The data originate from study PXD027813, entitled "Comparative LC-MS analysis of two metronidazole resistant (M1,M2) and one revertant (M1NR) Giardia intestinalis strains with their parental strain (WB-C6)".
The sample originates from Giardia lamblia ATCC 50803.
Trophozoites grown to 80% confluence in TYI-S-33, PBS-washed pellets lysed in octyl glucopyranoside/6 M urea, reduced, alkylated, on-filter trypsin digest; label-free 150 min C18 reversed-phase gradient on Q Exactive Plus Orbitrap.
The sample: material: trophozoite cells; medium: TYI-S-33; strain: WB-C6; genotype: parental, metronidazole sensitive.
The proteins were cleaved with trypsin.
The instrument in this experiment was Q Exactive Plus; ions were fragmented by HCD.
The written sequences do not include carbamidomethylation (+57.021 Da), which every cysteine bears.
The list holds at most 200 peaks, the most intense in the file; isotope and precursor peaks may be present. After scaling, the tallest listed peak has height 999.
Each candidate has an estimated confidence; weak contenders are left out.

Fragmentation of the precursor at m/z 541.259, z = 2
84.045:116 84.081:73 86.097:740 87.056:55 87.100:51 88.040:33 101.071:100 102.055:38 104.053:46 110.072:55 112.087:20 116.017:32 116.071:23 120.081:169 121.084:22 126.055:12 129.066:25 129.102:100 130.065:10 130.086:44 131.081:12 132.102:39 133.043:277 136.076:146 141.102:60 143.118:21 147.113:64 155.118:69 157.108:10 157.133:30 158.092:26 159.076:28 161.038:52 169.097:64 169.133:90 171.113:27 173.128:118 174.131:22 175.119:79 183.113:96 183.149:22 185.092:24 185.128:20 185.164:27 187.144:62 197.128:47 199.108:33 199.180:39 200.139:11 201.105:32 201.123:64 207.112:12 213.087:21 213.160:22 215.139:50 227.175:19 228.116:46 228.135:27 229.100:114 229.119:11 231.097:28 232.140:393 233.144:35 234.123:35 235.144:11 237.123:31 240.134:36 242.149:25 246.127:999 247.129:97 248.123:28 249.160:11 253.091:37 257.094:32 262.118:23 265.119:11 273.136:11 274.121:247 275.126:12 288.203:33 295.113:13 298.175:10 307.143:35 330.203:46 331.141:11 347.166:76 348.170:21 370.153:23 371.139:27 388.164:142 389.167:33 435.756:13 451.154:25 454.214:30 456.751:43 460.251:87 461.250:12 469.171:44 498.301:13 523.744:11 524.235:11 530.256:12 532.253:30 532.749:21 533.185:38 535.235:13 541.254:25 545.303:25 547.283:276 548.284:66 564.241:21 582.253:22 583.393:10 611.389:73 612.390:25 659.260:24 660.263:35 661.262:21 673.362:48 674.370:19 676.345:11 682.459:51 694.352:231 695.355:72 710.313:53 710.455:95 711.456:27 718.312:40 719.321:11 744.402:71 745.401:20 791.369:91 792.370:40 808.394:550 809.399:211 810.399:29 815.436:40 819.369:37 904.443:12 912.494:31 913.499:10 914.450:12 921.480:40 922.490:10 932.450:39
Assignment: CLNFSLDGR (confidence 99%)
Theoretical neutral mass: 1080.5022 Da
Intensity explained: 63%
Backbone bonds with an ion: 8 of 8
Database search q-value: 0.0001
Protein: WD40 repeat protein (GL50803_0010822, A8B6Z3)
Protein's organism: Giardia intestinalis
Neutral mass: 1080.503 Da
Order not shown by the fragments: none
Peaks accounted for: 246.127 a2, 86.097 Imm-L/I, 808.394 y7, 232.140 y2, 133.043 a1, 547.283 y5, 274.121 b2, 694.352 y6, 809.399 y7 13C, 120.081 Imm-F, 388.164 b3, 173.128 int SL-CO, 247.129 a2 13C, 183.113 int SL-H2O, 791.369 y7-NH3, 460.251 y4, 175.119 y1, 347.166 y3, 695.355 y6 13C, 548.284 y5 13C, 201.123 int SL, 87.056 Imm-N, 87.100 Imm-L/I 13C, 921.480 y8, 792.370 y7-NH3 13C, 233.144 y2 13C, 234.123 int NF-CO, 389.167 b3 13C, 88.040 Imm-D, 532.253 p-H2O^2, 810.399 y7 13C2, 228.135 int LN, 371.139 b3-NH3, 158.092 y1-NH3, 541.254 p^2, 370.153 b3-H2O, 262.118 int NF, 174.131 int SL-CO 13C, 121.084 Imm-F 13C, 348.170 y3 13C, 112.087 Imm-R-NH3, 535.235 b4, 530.256 y5-NH3, 461.250 y4 13C, 275.126 b2 13C, 904.443 y8-NH3, 676.345 y6-H2O, 229.119 int LD, 200.139 int LN-CO, 922.490 y8 13C, 157.108 y1-H2O